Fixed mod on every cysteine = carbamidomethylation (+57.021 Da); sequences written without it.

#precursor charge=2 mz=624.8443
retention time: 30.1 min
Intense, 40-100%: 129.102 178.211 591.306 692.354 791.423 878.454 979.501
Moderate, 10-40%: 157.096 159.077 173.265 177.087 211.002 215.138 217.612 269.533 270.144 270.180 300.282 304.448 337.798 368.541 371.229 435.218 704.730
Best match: GVLTSVTGVSGSGK
Probability: 0.99
PTMs: none; Bond coverage: 7 of 13; Protein match: UvrABC system protein A (uvrA, A0QYW4); Species: Mycolicibacterium smegmatis; Measured neutral mass: 1247.674 Da; Peptide ends: one end was not made by the enzyme; Order not shown by the fragments: G1-V2, G8-V9, S10-K14
Ion assignments: 129.102: a2, 157.096: b2, 159.077: internal TG, 215.138: internal LT, 270.180: b3, 371.229: b4, 435.218: y5, 591.306: y7, 692.354: y8, 791.423: y9, 878.454: y10, 979.501: y11

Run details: The sample is from Mycolicibacterium smegmatis. The sample: material: cells; genotype: ApeB-FLAG; treatment: anhydrotetracycline induction; dose: 10 ng/mL anhydrotetracycline; time: exponential phase (6 h); medium: Middlebrook 7H9 with 0.2% glycerol and 0.05% Tween 80; extract: anti-FLAG immunoprecipitation eluate. Enzyme: trypsin. MS instrument: Orbitrap Fusion Lumos | fragmentation: HCD.